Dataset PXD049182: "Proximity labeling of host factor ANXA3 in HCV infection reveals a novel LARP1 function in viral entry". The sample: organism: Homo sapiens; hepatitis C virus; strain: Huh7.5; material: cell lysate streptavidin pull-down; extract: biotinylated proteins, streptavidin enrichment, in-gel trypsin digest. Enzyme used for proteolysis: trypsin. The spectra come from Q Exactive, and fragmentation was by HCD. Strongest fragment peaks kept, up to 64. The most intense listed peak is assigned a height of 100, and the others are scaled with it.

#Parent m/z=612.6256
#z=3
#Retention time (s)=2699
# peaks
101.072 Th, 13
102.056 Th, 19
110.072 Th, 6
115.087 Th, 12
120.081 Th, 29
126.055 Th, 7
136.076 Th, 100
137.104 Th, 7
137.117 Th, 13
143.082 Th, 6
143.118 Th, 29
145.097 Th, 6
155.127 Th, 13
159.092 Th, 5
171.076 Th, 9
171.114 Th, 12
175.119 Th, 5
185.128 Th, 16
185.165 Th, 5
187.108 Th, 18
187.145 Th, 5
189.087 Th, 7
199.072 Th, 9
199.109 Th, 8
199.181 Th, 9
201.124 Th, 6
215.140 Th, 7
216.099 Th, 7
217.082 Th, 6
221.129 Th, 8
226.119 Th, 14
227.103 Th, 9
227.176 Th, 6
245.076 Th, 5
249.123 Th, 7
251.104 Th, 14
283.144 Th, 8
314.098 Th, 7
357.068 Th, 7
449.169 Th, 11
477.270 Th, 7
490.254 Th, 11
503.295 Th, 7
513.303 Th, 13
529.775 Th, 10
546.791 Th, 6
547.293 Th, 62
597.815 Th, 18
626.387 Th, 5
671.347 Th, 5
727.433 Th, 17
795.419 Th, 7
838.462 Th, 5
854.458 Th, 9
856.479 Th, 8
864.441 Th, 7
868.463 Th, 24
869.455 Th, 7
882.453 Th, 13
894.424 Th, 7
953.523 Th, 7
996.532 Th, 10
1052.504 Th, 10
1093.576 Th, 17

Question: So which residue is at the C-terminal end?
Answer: Lysine, K.

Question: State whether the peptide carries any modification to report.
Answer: Yes, report a heavy SILAC label on R12 and a heavy SILAC label on K15.

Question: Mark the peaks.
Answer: {"Imm-Q": 101.07, "a1": 102.06, "Imm-F": 120.08, "Imm-Y": 136.08, "y1-H2O": 137.12, "y1": 155.13, "internal-TP-CO": 171.11, "a2": 189.09, "b2-H2O": 199.07, "internal-TP": 199.11, "b2": 217.08, "internal-FT-CO": 221.13, "internal-PQ": 226.12, "internal-FT": 249.12, "b3-H2O": 314.10, "y8-NH3(2+)": 490.25, "y9(2+)": 547.29, "y10(2+)": 597.82, "y11(2+)": 671.35, "y7": 868.46, "y8": 996.53, "y9": 1093.58}

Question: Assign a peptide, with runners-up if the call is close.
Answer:
* ESDYFTPQGEFR(+10)VDK(+8) (near certain, 99%)

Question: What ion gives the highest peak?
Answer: m/z 136.076 is Imm-Y: the immonium ion of tyrosine.

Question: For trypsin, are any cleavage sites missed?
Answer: None.

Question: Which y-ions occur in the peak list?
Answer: y1, y7, y8, y9, y10 and y11.